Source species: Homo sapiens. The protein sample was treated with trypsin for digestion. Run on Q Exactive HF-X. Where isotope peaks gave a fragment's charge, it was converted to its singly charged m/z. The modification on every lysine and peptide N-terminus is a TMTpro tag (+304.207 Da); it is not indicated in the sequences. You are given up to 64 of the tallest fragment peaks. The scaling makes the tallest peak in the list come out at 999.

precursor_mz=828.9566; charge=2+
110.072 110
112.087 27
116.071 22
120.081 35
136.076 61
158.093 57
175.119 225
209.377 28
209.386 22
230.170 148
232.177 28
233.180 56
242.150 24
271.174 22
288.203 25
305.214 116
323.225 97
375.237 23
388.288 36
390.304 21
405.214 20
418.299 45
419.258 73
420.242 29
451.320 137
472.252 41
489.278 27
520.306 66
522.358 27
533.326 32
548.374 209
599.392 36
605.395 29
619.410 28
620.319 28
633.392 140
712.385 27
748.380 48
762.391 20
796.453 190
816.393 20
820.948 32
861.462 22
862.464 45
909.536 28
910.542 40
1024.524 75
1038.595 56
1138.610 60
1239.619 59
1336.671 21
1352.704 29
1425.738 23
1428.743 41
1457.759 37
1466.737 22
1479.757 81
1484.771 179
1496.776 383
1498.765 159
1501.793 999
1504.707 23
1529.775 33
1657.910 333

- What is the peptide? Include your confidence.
  * NTLYLQMNSLR: 99%

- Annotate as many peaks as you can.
  * 112.087 = Imm-R-NH3
* 136.076 = Imm-Y
* 158.093 = y1-NH3
* 175.119 = y1
* 271.174 = y2-NH3
* 288.203 = y2
* 305.214 = intact tag
* 375.237 = y3
* 405.214 = int(YLQ)
* 419.258 = b1
* 472.252 = y4-NH3
* 489.278 = y4
* 520.306 = b2
* 605.395 = a3
* 620.319 = y5
* 633.392 = b3
* 748.380 = y6
* 796.453 = b4
* 861.462 = y7
* 909.536 = b5
* 1024.524 = y8

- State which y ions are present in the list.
  y1, y2, y3, y4, y5, y6, y7 and y8.

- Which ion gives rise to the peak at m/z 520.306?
  m/z 520.306 represents b2, namely the first 2 residues (NT), charge 1+.